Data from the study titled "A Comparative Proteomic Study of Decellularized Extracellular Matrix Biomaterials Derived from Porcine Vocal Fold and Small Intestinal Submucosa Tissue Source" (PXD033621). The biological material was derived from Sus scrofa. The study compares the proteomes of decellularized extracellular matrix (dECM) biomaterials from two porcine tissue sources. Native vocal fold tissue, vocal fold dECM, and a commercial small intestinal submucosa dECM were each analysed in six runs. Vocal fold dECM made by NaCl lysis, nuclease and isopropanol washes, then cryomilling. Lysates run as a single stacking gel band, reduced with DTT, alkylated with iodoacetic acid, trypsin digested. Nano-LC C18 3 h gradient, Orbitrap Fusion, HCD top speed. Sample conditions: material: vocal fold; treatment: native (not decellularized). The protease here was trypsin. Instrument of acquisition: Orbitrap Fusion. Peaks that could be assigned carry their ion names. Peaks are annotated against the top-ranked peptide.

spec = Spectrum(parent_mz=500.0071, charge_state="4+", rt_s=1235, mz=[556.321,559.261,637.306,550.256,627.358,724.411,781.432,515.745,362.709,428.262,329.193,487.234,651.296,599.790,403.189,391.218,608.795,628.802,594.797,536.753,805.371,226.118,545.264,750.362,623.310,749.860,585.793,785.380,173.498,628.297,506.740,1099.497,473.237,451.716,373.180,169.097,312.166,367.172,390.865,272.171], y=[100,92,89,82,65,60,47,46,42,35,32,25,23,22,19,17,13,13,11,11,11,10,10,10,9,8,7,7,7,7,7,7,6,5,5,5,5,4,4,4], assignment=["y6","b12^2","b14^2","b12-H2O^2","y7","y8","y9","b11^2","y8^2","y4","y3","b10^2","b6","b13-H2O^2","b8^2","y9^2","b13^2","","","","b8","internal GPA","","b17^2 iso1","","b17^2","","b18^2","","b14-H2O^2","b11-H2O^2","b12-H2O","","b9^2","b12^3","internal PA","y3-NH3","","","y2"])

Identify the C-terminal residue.
Arginine (R).

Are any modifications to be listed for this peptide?
No.

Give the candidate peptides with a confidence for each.
HGNRGEPGPAGSVGPAGAVGPR [0.99]

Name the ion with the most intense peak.
m/z 556.321 is assigned as y6, that is, the last 6 residues (GAVGPR), charge 1+.

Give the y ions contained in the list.
y2, y3, y4, y6, y7, y8 and y9.